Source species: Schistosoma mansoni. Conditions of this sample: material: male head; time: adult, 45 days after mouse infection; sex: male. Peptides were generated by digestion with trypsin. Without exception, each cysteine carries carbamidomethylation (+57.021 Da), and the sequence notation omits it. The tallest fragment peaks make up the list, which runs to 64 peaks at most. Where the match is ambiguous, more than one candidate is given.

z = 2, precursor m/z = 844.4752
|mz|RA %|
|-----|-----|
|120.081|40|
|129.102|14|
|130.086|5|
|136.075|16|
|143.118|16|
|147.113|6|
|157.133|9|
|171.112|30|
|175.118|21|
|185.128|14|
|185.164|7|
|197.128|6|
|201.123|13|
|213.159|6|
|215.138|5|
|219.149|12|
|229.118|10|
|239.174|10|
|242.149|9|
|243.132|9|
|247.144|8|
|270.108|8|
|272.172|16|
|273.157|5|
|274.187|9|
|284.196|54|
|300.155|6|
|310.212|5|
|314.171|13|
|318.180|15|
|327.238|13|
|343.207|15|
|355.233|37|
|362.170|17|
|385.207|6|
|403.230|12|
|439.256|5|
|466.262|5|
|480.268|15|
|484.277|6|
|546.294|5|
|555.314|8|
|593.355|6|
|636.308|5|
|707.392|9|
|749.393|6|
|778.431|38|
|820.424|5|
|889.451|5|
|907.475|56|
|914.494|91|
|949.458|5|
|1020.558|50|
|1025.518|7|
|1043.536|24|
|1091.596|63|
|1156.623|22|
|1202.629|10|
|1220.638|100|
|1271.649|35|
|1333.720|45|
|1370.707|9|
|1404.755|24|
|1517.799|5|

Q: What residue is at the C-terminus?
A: R (arginine).

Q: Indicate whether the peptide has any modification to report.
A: The answer is no.

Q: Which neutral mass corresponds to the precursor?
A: Mass (neutral) 1686.936 Da, computed as (m/z − 1.00728) × 2.

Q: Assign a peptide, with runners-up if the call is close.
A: GLLAIEAIEANLHAPR (prob. 0.99)

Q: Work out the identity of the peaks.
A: 1220.638 is y11; 1091.596 is y10; 907.475 is y8; 284.196 is b3; 1020.558 is y9; 1333.720 is y12; 778.431 is y7; 355.233 is b4; 171.112 is b2; 1404.755 is y13; 175.118 is y1; 272.172 is y2; 143.118 is a2; 343.207 is y3; 480.268 is y4; 185.128 is internal LA; 314.171 is internal AIE; 327.238 is a4; 1202.629 is y11-H2O; 157.133 is internal LA-CO; 243.132 is internal IE; 707.392 is y6; 593.355 is y5; 385.207 is internal AIEA; 215.138 is internal IE-CO

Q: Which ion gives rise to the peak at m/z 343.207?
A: Ion y3 is the peak at m/z 343.207: the last 3 residues (APR), charge 1+.

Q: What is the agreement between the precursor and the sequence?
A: With a calculated m/z of 844.4781, the error comes to -3.5 ppm.

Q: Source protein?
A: Putative titin (G4V6G9), residues 402 to 417.